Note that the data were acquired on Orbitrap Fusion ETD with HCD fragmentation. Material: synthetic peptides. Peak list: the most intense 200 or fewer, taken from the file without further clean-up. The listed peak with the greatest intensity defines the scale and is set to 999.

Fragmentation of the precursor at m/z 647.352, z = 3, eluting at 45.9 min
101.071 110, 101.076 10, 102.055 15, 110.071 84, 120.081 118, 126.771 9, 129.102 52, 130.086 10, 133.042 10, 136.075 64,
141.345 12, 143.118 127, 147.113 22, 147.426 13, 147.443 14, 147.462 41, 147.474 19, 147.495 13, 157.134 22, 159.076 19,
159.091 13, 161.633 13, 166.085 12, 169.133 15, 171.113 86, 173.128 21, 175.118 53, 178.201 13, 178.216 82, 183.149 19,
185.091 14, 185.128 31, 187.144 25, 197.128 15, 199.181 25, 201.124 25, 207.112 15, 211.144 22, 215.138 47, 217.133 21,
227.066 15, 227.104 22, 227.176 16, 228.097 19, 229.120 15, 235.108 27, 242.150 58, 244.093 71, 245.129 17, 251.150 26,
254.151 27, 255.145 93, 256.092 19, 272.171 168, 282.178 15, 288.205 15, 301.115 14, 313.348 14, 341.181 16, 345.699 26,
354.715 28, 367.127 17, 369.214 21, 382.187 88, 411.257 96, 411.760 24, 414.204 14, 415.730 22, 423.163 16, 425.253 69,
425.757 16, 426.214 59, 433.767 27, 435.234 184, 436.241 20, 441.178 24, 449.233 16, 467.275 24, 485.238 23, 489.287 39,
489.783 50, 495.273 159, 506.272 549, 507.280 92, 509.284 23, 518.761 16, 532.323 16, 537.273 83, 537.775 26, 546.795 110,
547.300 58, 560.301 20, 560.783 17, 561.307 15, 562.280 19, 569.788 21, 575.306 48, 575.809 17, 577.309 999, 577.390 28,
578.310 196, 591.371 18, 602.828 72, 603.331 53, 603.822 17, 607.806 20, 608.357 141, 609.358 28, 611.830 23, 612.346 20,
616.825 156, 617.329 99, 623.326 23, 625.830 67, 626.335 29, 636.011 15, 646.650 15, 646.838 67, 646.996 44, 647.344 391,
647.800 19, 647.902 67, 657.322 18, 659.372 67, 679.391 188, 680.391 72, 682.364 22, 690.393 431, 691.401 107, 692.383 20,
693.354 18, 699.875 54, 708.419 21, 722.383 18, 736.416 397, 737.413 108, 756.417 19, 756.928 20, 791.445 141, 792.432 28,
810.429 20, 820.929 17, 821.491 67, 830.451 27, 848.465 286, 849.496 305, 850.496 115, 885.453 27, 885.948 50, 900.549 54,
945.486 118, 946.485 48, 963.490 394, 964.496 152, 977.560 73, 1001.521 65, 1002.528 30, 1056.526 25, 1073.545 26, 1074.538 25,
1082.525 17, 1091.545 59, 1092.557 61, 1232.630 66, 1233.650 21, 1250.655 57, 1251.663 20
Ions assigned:
* 577.309 = y5+
* 506.272 = y4+
* 690.393 = y6+
* 736.416 = b7+
* 963.490 = y9+
* 647.344 = precursor+++
* 849.496 = b8+
* 848.465 = y8+
* 578.310 = y5+ M+1
* 679.391 = b6+
* 435.234 = y3+
* 272.171 = y2+
* 495.273 = b4+
* 616.825 = b12-H2O++
* 964.496 = y9+ M+1
* 791.445 = y7+
* 608.357 = b5+
* 143.118 = GL-CO internal
* 945.486 = y9-H2O+
* 120.081 = F immonium
* 850.496 = b8+ M+1
* 546.795 = b10++
* 101.071 = Q immonium
* 737.413 = b7+ M+1
* 691.401 = y6+ M+1
* 617.329 = b12-H2O++ M+1
* 255.145 = y2-NH3+
* 507.280 = y4+ M+1
* 382.187 = b3+
* 171.113 = GL internal
* 110.071 = H immonium
* 537.273 = y10-H2O++
* 977.560 = b9+
* 602.828 = y11++
* 680.391 = b6+ M+1
* 244.093 = QD internal
* 425.253 = b8++
* 625.830 = b12++
* 1232.630 = b12-H2O+
* 136.075 = Y immonium
* 1092.557 = y10+ M+1
* 1091.545 = y10+
* 242.150 = LQ internal
* 547.300 = b10++ M+1
* 1250.655 = b12+
* 175.118 = y1+
* 603.331 = y11++ M+1
* 575.306 = b11++
* 946.485 = y9-H2O+ M+1
* 215.138 = TL internal
* 489.287 = b9++
* 185.128 = LA internal
* 626.335 = b12++ M+1
* 609.358 = b5+ M+1
* 235.108 = AY internal
* 830.451 = y8-H2O+
* 537.775 = y10-H2O++ M+1
* 1073.545 = y10-H2O+
* 345.699 = y6++
* 251.150 = HL internal
* 187.144 = TL-CO internal
* 199.181 = LL-CO internal
* 1074.538 = y10-H2O+ M+1
* 467.275 = a4+
* 157.134 = LA-CO internal
* 415.730 = y8-H2O++
* 682.364 = b13++
* 708.419 = a7+
* 1233.650 = b12-H2O+ M+1
* 217.133 = a2+
* 1251.663 = b12+ M+1
* 436.241 = y3+ M+1
* 159.076 = GT internal
* 603.822 = y11++ M+2
* 575.809 = b11++ M+1
* 245.129 = b2+
* 425.757 = b8++ M+1
* 227.176 = LL internal
* 207.112 = AY-CO internal
* 197.128 = TL-H2O internal
* 301.115 = QDG internal
* 414.204 = GLQD internal
ID: PFHLLAGLQDGTLAAYPR (prob. 99%)
Chemical formula: C90H138N24O24
Calculated mass: 1939.0316 Da
Matched intensity: 80%
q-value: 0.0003
Measured neutral mass: 1939.034 Da